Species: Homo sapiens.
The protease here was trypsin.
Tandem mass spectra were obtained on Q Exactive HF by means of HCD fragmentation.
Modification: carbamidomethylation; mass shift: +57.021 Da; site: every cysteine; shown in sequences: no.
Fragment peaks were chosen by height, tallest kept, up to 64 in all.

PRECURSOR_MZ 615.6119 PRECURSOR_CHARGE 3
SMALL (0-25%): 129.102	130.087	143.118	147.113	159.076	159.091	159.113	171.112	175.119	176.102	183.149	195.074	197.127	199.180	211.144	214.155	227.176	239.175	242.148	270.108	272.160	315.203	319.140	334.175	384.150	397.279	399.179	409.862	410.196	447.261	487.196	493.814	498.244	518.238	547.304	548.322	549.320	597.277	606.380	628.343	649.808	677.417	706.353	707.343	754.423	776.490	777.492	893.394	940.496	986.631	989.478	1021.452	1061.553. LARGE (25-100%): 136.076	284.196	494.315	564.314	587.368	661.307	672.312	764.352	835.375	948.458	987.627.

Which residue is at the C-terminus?
Residue: arginine (R).

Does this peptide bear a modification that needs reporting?
No modification to report.

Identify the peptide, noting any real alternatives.
1. HGGFVYYQEGCCLVR (confident)

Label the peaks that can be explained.
imm(Y) at 136.076; b6 at 661.307; y6 at 764.352; y7 at 893.394; b5 at 498.244; y1 at 175.119; y8 at 1021.452; y4 at 547.304; b4 at 399.179
Probable second peptide in the scan: GILLYGPPGCGK [z=2] - y1 at 147.113; b2 at 171.112; b3 at 284.196; b4 at 397.279; y5 at 518.238; y7 at 672.312; y8 at 835.375; y9 at 948.458